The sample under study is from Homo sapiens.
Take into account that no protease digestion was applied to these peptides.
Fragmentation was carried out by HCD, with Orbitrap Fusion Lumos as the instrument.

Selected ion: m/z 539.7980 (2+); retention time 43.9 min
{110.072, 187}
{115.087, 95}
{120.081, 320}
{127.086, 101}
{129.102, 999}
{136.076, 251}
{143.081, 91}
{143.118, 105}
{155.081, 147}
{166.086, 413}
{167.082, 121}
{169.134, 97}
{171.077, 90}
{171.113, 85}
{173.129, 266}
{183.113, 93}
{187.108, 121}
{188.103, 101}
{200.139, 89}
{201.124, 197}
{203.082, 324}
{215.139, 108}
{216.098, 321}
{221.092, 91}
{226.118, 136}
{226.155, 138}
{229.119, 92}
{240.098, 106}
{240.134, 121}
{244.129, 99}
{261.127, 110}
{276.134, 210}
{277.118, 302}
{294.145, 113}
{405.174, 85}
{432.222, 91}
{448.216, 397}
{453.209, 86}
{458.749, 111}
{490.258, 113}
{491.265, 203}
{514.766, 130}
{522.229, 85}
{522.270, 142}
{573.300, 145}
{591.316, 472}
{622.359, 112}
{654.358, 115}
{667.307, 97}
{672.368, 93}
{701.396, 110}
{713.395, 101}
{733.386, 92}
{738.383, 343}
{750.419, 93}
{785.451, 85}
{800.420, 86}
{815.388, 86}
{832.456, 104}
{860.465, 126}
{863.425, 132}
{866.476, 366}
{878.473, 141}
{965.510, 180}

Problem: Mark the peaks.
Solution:
- 166.09: y1
- 294.15: y2
- 622.36: y5
- 750.42: y6
- 878.47: y7
- 965.51: y8
- 201.12: b2
- 785.45: b7
- 276.13: y2-H2O
- 277.12: y2-NH3
- 733.39: y6-NH3
- 860.47: y7-H2O
- 183.11: b2-H2O
- 173.13: a2
- 120.08: immonium F

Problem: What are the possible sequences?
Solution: ISQQKTVQF (prob. 0.99)